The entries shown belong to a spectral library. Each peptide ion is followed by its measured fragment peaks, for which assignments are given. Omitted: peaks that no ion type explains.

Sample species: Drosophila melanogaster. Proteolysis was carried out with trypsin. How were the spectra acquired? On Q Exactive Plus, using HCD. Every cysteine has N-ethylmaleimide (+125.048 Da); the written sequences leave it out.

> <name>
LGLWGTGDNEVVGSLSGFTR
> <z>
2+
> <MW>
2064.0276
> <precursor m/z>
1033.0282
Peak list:
824.427 / 100 <y8>
1595.769 / 70 <y16>
923.496 / 70 <y9>
1437.699 / 46 <y14>
159.092 / 45 <imm(W)>
891.428 / 35 <y17++>
567.290 / 34 <y5>
1022.565 / 29 <y10>
1538.746 / 28 <y15>
1265.648 / 25 <y12>
470.277 / 21 <b4>
284.197 / 20 <b3>
480.257 / 18 <y4>
1024.016 / 18 <precursor-H2O++>
442.283 / 17 <a4>
767.406 / 17 <y7>
1151.609 / 15 <y11>
882.421 / 15 <y17-H2O++>
680.374 / 14 <y6>
610.335 / 13 <b6-H2O>
175.119 / 13 <y1>
276.167 / 13 <y2>
1380.678 / 12 <y13>
527.299 / 12 <b5>
1142.554 / 9 <b11>
1578.755 / 8 <y16-NH3>
1241.617 / 8 <b12>
1043.482 / 8 <b10>
1124.538 / 8 <b11-H2O>
1026.455 / 8 <b10-NH3>
499.303 / 7 <a5>
1577.756 / 7 <y16-H2O>
1781.852 / 7 <y17>
1025.473 / 7 <b10-H2O>
357.194 / 7 <internal-GLW>
1224.601 / 7 <b12-NH3>
1223.602 / 6 <b12-H2O>
414.213 / 6 <internal-GLWG>
Confidence: firm

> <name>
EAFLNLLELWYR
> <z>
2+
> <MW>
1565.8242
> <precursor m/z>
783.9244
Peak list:
120.081 / 100 <imm(F)>
879.473 / 55 <y6>
1106.600 / 47 <y8>
766.389 / 32 <y5>
201.087 / 29 <b2>
348.156 / 28 <b3>
228.135 / 27 <internal-LN>
992.558 / 26 <y7>
637.346 / 20 <y4>
1219.685 / 18 <y9>
136.076 / 16 <imm(Y)>
233.165 / 16 <internal-FL-CO>
524.262 / 16 <y3>
175.119 / 15 <y1>
338.183 / 14 <y2>
670.358 / 11 <b6-H2O>
261.160 / 10 <internal-FL>
330.145 / 10 <b3-H2O>
173.092 / 9 <a2>
375.203 / 7 <internal-FLN>
801.450 / 7 <b7>
558.256 / 6 <b5-NH3>
243.134 / 6 <internal-LE>
Confidence: firm

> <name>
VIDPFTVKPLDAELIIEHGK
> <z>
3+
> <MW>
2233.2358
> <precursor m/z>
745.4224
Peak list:
185.165 / 100 <a2>
954.036 / 98 <y17++>
1011.550 / 76 <y18++>
1334.733 / 48 <y12>
213.160 / 39 <b2>
696.405 / 38 <y6>
636.360 / 37 <y17+++>
583.320 / 36 <y5>
328.187 / 35 <b3>
674.702 / 19 <y18+++>
809.493 / 16 <y7>
831.976 / 16 <y15++>
341.194 / 16 <y3>
470.236 / 13 <y4>
731.918 / 13 <y13++>
905.512 / 12 <y16++>
346.177 / 10 <internal-PFT>
921.497 / 10 <y8-NH3>
1068.593 / 10 <y19++ iso1>
1462.827 / 9 <y13>
1009.571 / 9 <y9>
1002.544 / 9 <y18-H2O++>
945.534 / 9 <y17-H2O++ iso1>
573.341 / 9 <internal-PFTVK>
445.245 / 8 <internal-PFTV>
667.870 / 8 <y12++>
217.134 / 7 <internal-PF-CO>
461.203 / 7 <internal-DPFT>
945.031 / 7 <y17-H2O++>
1068.094 / 6 <y19++>
938.532 / 6 <y8>
245.129 / 6 <internal-PF>
405.247 / 5 <y7++>
Confidence: firm